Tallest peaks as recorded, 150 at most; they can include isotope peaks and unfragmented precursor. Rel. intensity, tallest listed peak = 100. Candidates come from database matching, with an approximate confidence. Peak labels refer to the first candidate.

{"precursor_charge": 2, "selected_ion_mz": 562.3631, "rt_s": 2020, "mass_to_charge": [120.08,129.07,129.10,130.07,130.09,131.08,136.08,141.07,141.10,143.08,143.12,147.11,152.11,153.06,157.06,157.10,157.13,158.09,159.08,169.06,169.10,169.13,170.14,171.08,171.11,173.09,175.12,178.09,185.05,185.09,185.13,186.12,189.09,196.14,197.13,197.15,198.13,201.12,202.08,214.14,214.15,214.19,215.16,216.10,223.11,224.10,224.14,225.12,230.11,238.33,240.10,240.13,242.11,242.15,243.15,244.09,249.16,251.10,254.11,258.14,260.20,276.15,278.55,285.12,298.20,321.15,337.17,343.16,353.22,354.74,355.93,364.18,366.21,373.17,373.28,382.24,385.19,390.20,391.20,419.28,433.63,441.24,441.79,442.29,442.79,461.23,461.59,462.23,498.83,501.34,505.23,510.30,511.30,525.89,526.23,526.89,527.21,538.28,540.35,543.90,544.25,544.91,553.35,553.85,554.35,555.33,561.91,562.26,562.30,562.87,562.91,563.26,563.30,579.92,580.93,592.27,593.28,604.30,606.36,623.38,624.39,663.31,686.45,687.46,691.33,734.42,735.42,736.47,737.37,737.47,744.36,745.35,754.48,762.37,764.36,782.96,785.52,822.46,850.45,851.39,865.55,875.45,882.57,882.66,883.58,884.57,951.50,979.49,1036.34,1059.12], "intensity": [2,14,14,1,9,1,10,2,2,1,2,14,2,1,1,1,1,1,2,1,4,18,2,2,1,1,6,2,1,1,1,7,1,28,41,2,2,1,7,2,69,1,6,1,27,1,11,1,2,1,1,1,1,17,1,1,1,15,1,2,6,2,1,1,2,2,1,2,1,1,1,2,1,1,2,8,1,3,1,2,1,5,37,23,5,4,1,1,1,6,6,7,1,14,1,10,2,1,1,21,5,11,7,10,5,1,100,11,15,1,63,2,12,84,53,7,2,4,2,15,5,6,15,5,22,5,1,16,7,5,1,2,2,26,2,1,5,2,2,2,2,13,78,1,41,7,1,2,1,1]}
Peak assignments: y1-H2O+ 129.10, y1-NH3+ 130.09, y1+ 147.11, a2+ 214.15, a2+ 13C 215.16, b2-H2O+ 224.14, b2-NH3+ 225.12, b2+ 242.15, b2+ 13C 243.15, y2+ 260.20, y3+ 373.28, internal PVK(cam) 382.24, y7++ 441.79, y7++ 13C 442.29, y7++ 13C2 442.79, y4+ 501.34, internal PVK(cam)Q 510.30, internal PVK(cam)Q 13C 511.30, internal K(cam)QLI 540.35, precursor-H2O++ 553.35, precursor-NH3++ 553.85, precursor-NH3++ 13C 554.35, b5-NH3+ 606.36, b5+ 623.38, b5+ 13C 624.39, y5+ 686.45, y5+ 13C 687.46, b6-NH3+ 734.42, b6-NH3+ 13C 735.42, internal PVK(cam)QLI 736.47, internal PVK(cam)QLI 13C 737.47, y6+ 785.52, y7-NH3+ 865.55, y7+ 882.57, y7+ 13C 883.58, y7+ 13C2 884.57
Candidates, best first:
  QIPVK(cam)QLIK (0.90)
Formula: C52H94N14O13 | Calculated monoisotopic mass: 1122.7125 Da | Mass error: -0.7 ppm | Explained intensity: 37% | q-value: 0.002 | Protein's organism: Saccharomyces cerevisiae | Stretches of unproven order: Q1-I2

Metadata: Derived from Saccharomyces cerevisiae. Immunopurified OST complexes (Ost4-1D4 tag) digested by FASP with trypsin; for site occupancy, peptides deglycosylated with EndoH; C18 ZipTip desalting; nanoLC C18 on Q Exactive, HCD data-dependent MS/MS (400–2000 m/z for occupancy, 800–2000 m/z for glycoprofiling). Proteins were digested with trypsin. Measured on Q Exactive (HCD).